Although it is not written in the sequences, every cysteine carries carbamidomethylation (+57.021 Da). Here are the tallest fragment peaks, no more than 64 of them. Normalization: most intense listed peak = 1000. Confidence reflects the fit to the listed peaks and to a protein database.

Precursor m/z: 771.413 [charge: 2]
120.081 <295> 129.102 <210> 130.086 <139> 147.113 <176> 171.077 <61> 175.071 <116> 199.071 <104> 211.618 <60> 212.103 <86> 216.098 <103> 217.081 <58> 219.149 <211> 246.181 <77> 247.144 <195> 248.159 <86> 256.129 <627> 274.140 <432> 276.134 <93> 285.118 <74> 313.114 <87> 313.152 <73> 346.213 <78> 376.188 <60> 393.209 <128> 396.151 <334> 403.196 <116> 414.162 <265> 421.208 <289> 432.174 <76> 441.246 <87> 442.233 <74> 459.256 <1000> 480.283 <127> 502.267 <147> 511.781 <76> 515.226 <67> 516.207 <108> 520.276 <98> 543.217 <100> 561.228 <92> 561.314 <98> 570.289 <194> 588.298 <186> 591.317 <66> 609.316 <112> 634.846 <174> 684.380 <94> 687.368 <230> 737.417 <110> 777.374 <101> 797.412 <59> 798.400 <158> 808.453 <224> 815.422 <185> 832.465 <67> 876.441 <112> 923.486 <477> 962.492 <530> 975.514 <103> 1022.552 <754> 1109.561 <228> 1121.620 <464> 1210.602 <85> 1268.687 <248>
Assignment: SSVFVVDAKESFVK (prob. 0.99)
Mods: none | Formula: C71H112N16O22 | Share of listed intensity explained: 53% | Cleavages seen: 11 of 13 | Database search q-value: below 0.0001 | From protein: Myosin-1 (Myh1, Q5SX40) | Location: 36-49
Explained peaks:
- F immonium, 120.081
- y1-H2O, 129.102
- y1-NH3, 130.086
- y1, 147.113
- b2, 175.071
- internal VF-CO, 219.149
- y2, 246.181
- internal VF, 247.144
- b3-H2O, 256.129
- b3, 274.140
- internal VFV, 346.213
- b4-H2O, 403.196
- b4, 421.208
- y4, 480.283
- b5-H2O, 502.267
- y9(2+), 511.781
- b5, 520.276
- y10(2+), 561.314
- y5-H2O, 591.317
- y5, 609.316
- y11(2+), 634.846
- y12(2+), 684.380
- y6, 737.417
- y7, 808.453
- y8, 923.486
- y9, 1022.552
- y10, 1121.620
- y11, 1268.687
Likely also present: ESNTFFQVEPNTK [z=2] - b2 217.081, y2 248.159, b4 432.174, y4 459.256, y5 588.298, y6 687.368, y7 815.422, y8 962.492, y9 1109.561, y10 1210.602

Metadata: Species sampled: Mus musculus. Proteins were proteolysed with trypsin. Run on Q Exactive HF, fragmented with HCD.